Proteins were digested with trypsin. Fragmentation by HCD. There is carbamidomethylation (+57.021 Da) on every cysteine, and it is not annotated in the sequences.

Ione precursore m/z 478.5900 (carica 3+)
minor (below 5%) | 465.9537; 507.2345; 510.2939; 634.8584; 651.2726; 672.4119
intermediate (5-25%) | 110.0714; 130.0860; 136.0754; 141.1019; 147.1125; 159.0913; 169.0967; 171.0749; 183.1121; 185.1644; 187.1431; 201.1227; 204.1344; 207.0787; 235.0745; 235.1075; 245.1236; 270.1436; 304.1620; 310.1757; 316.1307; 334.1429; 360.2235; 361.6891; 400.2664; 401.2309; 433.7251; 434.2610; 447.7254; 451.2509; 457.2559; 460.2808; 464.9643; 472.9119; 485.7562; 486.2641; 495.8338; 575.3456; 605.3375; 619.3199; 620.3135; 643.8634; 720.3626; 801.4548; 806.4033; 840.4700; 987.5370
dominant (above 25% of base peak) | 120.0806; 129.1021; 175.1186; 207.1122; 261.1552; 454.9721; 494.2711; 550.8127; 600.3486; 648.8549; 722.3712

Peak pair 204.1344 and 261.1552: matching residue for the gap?
Observed difference: 57.0208. Matching residue: glycine (G). Residue mass: 57.0215.

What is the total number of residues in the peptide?
13 amino acid residues.

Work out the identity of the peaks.
147.11: y1 +K
204.13: y2 +G
261.16: y3 +G
360.22: y4 +V
672.41: y7 +RGV
801.45: y8 +E
401.23: y8++
987.54: y9 +W
494.27: y9++
550.81: y10++ +I
600.35: y11++ +V
643.86: y12++ +S
235.07: b2 +M[Oxidation]S
334.14: b3 +V
129.10: y1-H2O
130.09: y1-NH3
485.76: y9-NH3++
634.86: y12-H2O++
171.07: b2-CH4SO
270.14: b3-CH4SO
316.13: b3-H2O
207.08: a2
457.26: prec-CH4SO+++
472.91: prec-NH3+++
159.09: Imm-W

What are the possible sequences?
* M[Oxidation]SVIWERGVVGGK, 99%